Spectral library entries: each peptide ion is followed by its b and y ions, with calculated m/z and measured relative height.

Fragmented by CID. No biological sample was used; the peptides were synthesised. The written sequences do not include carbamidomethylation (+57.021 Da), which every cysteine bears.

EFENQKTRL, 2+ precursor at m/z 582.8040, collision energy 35
```
259.18 Th, 6 [y4 2+]
288.20 Th, 13 [y2]
380.23 Th, 23 [y6 2+]
388.68 Th, 3 [b6 2+]
389.25 Th, 26 [y3]
444.75 Th, 16 [y7 2+]
517.35 Th, 100 [y4]
518.28 Th, 32 [y8 2+]
520.20 Th, 6 [b4]
645.40 Th, 6 [y5]
759.45 Th, 19 [y6]
888.49 Th, 10 [y7]
```

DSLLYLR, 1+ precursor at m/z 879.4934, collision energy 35
```
316.15 Th, 2 [b3]
429.23 Th, 3 [b4]
451.27 Th, 1 [y3]
564.35 Th, 3 [y4]
592.30 Th, 3 [b5]
677.43 Th, 3 [y5]
705.38 Th, 2 [b6]
764.47 Th, 100 [y6]
```

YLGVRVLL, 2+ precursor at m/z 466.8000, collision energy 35
```
245.19 Th, 3 [y2]
277.15 Th, 37 [b2]
334.18 Th, 3 [b3]
344.25 Th, 2 [y3]
385.27 Th, 2 [y7 2+]
401.25 Th, 23 [b7 2+]
433.24 Th, 3 [b4]
500.36 Th, 7 [y4]
589.35 Th, 2 [b5]
599.42 Th, 6 [y5]
656.45 Th, 100 [y6]
688.41 Th, 6 [b6]
769.53 Th, 2 [y7]
801.50 Th, 14 [b7]
```

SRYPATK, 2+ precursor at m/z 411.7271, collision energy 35
```
147.11 Th, 29 [y1]
208.63 Th, 2 [y4 2+]
244.14 Th, 15 [b2]
248.16 Th, 27 [y2]
252.63 Th, 2 [b4 2+]
288.15 Th, 3 [b5 2+]
319.20 Th, 5 [y3]
338.67 Th, 12 [b6 2+]
368.21 Th, 5 [y6 2+]
407.20 Th, 1 [b3]
416.25 Th, 4 [y4]
504.26 Th, 3 [b4]
575.29 Th, 92 [b5]
579.31 Th, 20 [y5]
676.34 Th, 100 [b6]
```

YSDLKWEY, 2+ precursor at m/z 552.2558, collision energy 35
```
182.08 Th, 39 [y1]
251.10 Th, 29 [b2]
311.12 Th, 2 [y2]
366.13 Th, 17 [b3]
461.72 Th, 32 [b7 2+]
470.72 Th, 7 [y7 2+]
479.21 Th, 17 [b4]
497.20 Th, 10 [y3]
607.31 Th, 15 [b5]
625.30 Th, 27 [y4]
738.38 Th, 17 [y5]
793.39 Th, 15 [b6]
853.41 Th, 68 [y6]
922.43 Th, 100 [b7]
940.44 Th, 20 [y7]
```

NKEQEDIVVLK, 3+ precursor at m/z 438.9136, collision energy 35
```
130.60 Th, 3 [y2 2+]
147.11 Th, 13 [y1]
180.14 Th, 2 [y3 2+]
186.60 Th, 2 [b3 2+]
229.67 Th, 12 [y4 2+]
243.15 Th, 7 [b2]
250.63 Th, 4 [b4 2+]
260.20 Th, 18 [y2]
286.21 Th, 15 [y5 2+]
315.15 Th, 33 [b5 2+]
343.73 Th, 11 [y6 2+]
359.27 Th, 53 [y3]
372.19 Th, 5 [b3]
372.66 Th, 44 [b6 2+]
408.25 Th, 8 [y7 2+]
429.20 Th, 100 [b7 2+]
458.33 Th, 93 [y4]
472.28 Th, 11 [y8 2+]
478.74 Th, 12 [b8 2+]
500.25 Th, 9 [b4]
528.27 Th, 15 [b9 2+]
536.80 Th, 16 [y9 2+]
571.42 Th, 34 [y5]
584.81 Th, 6 [b10 2+]
600.85 Th, 16 [y10 2+]
629.29 Th, 13 [b5]
686.44 Th, 45 [y6]
744.32 Th, 19 [b6]
815.49 Th, 5 [y7]
857.40 Th, 7 [b7]
956.47 Th, 2 [b8]
```

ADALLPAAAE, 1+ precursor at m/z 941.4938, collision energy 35
```
371.19 Th, 2 [b4]
458.22 Th, 100 [y5]
484.28 Th, 6 [b5]
571.31 Th, 13 [y6]
581.33 Th, 3 [b6]
652.37 Th, 9 [b7]
684.39 Th, 3 [y7]
723.40 Th, 55 [b8]
755.43 Th, 4 [y8]
794.44 Th, 64 [b9]
```

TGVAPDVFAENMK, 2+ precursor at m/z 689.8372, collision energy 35
```
258.14 Th, 14 [b3]
329.18 Th, 16 [b4]
392.20 Th, 3 [y3]
521.24 Th, 3 [y4]
525.75 Th, 20 [y9 2+]
541.26 Th, 2 [b6]
561.27 Th, 23 [y10 2+]
592.28 Th, 6 [y5]
610.80 Th, 4 [y11 2+]
640.33 Th, 7 [b7]
739.34 Th, 14 [y6]
787.40 Th, 3 [b8]
838.41 Th, 3 [y7]
858.44 Th, 1 [b9]
953.44 Th, 3 [y8]
987.48 Th, 2 [b10]
1050.49 Th, 100 [y9]
1101.52 Th, 3 [b11]
1121.53 Th, 24 [y10]
1232.56 Th, 2 [b12]
```

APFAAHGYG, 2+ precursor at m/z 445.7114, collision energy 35
```
169.10 Th, 9 [b2]
217.10 Th, 2 [y4 2+]
239.10 Th, 2 [y2]
296.12 Th, 3 [y3]
316.17 Th, 7 [b3]
326.66 Th, 1 [b7 2+]
361.67 Th, 29 [y7 2+]
387.20 Th, 8 [b4]
408.20 Th, 23 [b8 2+]
410.19 Th, 100 [y8 2+]
433.18 Th, 4 [y4]
458.24 Th, 1 [b5]
504.22 Th, 11 [y5]
575.26 Th, 19 [y6]
595.30 Th, 7 [b6]
652.32 Th, 3 [b7]
722.33 Th, 38 [y7]
819.38 Th, 2 [y8]
```